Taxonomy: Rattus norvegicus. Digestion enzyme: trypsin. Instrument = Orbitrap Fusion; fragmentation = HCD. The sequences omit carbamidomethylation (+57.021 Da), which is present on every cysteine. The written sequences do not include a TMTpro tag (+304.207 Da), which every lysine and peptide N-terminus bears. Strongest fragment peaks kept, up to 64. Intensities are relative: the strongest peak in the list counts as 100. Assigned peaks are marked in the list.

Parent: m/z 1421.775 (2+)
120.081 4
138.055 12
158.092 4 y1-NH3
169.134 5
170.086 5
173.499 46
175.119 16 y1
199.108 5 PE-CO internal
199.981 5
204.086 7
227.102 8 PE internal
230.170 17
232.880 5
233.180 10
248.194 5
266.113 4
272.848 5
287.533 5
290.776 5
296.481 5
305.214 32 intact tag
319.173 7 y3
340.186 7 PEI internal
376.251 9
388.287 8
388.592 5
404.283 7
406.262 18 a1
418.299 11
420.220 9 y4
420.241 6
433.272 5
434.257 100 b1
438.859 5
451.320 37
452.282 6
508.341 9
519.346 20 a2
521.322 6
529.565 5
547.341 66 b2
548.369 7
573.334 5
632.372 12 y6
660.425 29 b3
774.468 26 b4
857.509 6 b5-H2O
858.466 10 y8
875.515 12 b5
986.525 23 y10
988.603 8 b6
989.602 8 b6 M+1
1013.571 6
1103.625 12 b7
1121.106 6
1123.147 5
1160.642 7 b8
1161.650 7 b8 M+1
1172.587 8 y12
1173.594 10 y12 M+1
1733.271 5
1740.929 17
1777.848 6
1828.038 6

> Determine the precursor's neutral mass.
2841.535 Da, the result of (m/z minus 1.00728) times 2.

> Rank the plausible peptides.
EIINTIDGIGGLGIGEGAPEIVTGSR 0.99

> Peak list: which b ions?
b1, b2, b3, b4, b5, b6, b7 and b8.

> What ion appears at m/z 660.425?
At m/z 660.425 the ion is b3, which denotes the first 3 residues (EII), charge 1+.

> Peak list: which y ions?
y1, y3, y4, y6, y8, y10 and y12.

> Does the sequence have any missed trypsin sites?
No.